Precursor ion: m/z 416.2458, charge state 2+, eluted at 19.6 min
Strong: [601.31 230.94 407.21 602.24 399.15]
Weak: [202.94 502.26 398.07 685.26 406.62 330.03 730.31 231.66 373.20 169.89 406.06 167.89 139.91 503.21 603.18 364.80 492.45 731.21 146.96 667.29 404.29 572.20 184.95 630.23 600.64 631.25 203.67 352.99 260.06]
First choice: unassigned

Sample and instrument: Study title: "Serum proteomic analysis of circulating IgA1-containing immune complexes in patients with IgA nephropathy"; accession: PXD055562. The analysed material came from Homo sapiens. Protease used: trypsin. MS used: LTQ Orbitrap Velos. Fragment tolerance: 0.5 m/z.